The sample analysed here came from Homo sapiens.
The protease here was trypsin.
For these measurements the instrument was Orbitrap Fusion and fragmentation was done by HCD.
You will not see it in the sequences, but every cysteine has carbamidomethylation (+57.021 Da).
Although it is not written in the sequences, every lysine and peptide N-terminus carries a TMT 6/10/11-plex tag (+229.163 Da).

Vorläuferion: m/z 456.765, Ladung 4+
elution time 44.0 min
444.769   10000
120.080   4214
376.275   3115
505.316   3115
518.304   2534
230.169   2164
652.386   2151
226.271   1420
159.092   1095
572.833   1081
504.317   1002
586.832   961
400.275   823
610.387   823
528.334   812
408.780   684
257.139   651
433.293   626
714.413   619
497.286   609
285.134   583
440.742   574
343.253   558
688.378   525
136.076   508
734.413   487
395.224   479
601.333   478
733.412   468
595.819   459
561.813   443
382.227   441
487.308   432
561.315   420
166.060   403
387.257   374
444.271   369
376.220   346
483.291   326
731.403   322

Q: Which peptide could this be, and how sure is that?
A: WKDFHFEK
Confidence: 99%

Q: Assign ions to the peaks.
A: {"immonium F": 120.080, "immonium W": 159.092, "intact tag": 230.169, "int. FH-CO": 257.139, "int. FH": 285.134, "y1": 376.275, "b2^2": 387.257, "y4^2": 395.224, "b3^2": 444.769, "y2-H2O": 487.308, "y2": 505.316, "b4^2": 518.304, "b5^2": 586.832, "y3": 652.386}

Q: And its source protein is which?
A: Antiviral innate immune response receptor RIG-I (RIGI, O95786), residues 908 to 915.

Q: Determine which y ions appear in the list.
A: y1, y2, y3 and y4.

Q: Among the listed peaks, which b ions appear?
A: b2, b3, b4 and b5.